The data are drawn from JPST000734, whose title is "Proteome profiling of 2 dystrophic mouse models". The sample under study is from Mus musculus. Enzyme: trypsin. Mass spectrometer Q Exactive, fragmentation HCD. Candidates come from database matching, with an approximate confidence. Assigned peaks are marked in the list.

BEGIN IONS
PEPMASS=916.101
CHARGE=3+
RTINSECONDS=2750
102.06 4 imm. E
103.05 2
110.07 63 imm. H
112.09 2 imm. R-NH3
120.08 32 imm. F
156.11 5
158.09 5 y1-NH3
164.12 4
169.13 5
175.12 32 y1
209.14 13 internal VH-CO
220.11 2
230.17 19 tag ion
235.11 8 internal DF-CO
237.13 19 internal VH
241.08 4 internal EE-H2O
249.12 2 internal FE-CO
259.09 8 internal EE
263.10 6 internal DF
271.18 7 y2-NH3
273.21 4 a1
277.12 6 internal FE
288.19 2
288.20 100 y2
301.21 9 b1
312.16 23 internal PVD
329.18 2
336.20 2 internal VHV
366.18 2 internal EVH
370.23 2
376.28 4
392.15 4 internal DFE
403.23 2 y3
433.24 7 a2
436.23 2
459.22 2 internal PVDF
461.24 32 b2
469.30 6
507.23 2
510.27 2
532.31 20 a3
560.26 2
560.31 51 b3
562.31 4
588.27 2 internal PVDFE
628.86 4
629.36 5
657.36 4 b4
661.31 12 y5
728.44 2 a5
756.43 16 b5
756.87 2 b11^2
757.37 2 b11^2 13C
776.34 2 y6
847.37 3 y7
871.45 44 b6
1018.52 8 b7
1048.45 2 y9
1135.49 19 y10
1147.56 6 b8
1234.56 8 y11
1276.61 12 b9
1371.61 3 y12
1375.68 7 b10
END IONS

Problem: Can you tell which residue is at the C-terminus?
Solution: R, that is, arginine.

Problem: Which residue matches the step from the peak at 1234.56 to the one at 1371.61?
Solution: The two peaks differ by 137.05; this matches histidine (H), residue mass 137.06.

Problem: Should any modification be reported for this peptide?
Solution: Yes, the following: a TMT 6/10/11-plex tag on the N-terminus and carbamidomethylation on C2.

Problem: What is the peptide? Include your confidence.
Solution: (+229.16)-AC(+57.02)VPVDFEEVHVSSNADEEDIR
Probability: 99%

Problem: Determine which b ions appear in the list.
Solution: b1, b2, b3, b4, b5, b6, b7, b8, b9, b10 and b11.

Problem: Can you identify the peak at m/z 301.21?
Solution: The ion observed at m/z 301.21 is b1. It represents the first residue (A), charge 1+.